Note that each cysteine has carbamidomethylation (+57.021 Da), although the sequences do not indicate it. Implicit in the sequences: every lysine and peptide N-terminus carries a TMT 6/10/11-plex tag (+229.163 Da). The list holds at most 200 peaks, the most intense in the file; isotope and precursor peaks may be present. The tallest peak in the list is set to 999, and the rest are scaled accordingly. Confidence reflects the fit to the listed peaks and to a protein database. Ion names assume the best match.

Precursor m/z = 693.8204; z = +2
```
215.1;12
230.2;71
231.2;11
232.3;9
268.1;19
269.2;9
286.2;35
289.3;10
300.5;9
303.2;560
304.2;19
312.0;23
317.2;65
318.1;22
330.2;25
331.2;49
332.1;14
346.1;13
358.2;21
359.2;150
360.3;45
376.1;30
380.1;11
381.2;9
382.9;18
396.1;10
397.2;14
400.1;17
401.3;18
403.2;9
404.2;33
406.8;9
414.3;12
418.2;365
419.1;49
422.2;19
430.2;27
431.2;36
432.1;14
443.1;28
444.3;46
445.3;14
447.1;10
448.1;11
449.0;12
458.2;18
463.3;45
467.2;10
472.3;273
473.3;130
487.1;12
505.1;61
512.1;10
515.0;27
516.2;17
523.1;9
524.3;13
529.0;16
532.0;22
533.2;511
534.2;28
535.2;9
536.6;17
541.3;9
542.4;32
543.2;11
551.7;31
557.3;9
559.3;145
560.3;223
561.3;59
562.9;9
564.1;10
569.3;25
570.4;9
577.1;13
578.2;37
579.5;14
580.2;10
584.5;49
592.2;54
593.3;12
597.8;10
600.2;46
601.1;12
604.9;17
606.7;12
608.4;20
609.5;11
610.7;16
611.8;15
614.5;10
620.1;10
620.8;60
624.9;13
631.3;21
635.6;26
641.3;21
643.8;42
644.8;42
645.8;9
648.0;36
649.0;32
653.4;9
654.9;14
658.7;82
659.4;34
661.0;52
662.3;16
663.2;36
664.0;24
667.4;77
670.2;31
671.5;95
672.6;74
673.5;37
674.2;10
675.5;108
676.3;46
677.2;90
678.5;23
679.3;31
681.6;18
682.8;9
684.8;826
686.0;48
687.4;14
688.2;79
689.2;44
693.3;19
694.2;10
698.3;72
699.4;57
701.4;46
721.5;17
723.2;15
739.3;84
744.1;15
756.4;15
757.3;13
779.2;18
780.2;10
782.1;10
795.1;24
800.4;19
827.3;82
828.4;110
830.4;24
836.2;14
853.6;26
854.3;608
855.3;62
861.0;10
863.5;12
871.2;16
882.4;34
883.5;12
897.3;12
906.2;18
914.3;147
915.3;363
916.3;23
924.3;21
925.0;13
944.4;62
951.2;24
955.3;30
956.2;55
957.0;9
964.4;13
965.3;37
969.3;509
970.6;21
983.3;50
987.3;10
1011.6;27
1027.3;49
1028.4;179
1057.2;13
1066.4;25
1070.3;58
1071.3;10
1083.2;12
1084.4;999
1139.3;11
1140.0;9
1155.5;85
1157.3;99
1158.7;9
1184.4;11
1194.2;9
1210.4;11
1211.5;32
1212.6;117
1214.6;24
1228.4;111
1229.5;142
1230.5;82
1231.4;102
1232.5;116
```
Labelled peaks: [(303.2, "y3"), (317.2, "b1"), (376.1, "a2"), (404.2, "b2"), (418.2, "y4"), (419.1, "y4+i"), (533.2, "y5"), (534.2, "y5+i"), (592.2, "b4"), (593.3, "b4+i"), (631.3, "y6-NH3"), (684.8, "precursor-H2O²⁺"), (739.3, "b5"), (854.3, "b6"), (855.3, "b6+i"), (882.4, "y8"), (883.5, "y8+i"), (965.3, "y9-H2O"), (969.3, "b7"), (983.3, "y9"), (1066.4, "b8-H2O"), (1070.3, "y10"), (1071.3, "y10+i"), (1084.4, "b8"), (1155.5, "b9"), (1212.6, "b10")]
Hits:
* SSTSFDDDAGR (prob. 99%)
Mods: only the fixed ones
Elemental formula: C53[13C]4H88N15[15N]O24
Calculated mass: 1385.6262 Da
Precursor mass error: +0.0 ppm
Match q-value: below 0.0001
Source protein: Protein piccolo (Pclo, Q9QYX7)
Position in protein: 1550-1560
Observed mass: 1385.626 Da
Stretches of unproven order: none

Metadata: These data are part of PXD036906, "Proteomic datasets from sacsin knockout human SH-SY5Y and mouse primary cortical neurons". Sample organism: Mus musculus. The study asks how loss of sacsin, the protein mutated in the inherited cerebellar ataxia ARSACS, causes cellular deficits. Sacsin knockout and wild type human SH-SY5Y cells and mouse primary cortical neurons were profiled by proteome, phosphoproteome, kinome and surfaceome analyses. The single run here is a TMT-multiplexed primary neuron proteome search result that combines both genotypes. Enzyme: trypsin. These are CID spectra. Fragment tolerance: 0.5 m/z.